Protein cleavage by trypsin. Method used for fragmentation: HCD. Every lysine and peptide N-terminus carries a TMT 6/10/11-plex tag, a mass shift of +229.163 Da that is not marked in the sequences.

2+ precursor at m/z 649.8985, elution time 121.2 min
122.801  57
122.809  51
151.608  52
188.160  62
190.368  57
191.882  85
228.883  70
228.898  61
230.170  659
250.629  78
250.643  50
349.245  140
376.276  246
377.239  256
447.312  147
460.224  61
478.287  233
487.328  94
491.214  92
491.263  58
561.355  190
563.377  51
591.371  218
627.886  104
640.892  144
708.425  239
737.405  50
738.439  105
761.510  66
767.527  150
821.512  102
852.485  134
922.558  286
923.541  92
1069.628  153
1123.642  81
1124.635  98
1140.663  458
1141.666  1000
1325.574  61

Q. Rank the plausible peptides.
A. FTLFNAK [very high]

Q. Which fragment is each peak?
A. 230.170 cleaved tag; 349.245 a1; 376.276 y1; 377.239 b1; 447.312 y2; 478.287 b2; 561.355 y3; 563.377 a3; 591.371 b3; 640.892 precursor-H2O++; 708.425 y4; 738.439 b4; 821.512 y5; 852.485 b5; 922.558 y6

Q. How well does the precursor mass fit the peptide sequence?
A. By calculation the m/z is 649.8973, which means an error of +1.9 ppm.

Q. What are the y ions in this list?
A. y1, y2, y3, y4, y5 and y6.